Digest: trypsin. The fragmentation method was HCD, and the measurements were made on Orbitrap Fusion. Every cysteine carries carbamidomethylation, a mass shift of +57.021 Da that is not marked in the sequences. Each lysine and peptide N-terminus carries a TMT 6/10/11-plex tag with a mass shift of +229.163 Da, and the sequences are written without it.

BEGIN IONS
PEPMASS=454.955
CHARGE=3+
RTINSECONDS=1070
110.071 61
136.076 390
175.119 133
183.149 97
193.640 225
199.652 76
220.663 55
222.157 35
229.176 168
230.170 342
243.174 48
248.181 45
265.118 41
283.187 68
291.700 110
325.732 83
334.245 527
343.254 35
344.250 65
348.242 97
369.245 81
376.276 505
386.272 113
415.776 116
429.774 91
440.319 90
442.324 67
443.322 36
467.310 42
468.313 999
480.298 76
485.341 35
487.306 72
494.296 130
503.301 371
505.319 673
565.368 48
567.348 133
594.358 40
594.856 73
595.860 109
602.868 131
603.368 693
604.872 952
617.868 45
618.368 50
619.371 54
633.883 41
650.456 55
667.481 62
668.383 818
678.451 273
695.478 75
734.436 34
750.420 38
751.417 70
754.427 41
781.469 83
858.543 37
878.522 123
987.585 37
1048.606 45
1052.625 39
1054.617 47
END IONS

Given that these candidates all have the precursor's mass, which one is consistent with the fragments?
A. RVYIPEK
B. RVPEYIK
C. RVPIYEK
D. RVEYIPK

C = RVPIYEK. How many b and y ions does each candidate match? 11 for A, 10 for B, 16 for C and 8 for D.

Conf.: firm
Peak identities: 376.276 y1; 505.319 y2; 668.383 y3; 781.469 y4; 878.522 y5; 386.272 b1; 193.640 b1^2; 485.341 b2; 243.174 b2^2; 291.700 b3^2; 695.478 b4; 348.242 b4^2; 858.543 b5; 429.774 b5^2; 987.585 b6; 494.296 b6^2; 487.306 y2-H2O; 480.298 y6-H2O^2; 468.313 b2-NH3; 565.368 b3-NH3; 283.187 b3-NH3^2; 678.451 b4-NH3; 667.481 a4; 136.076 imm. Y; 230.170 tag ion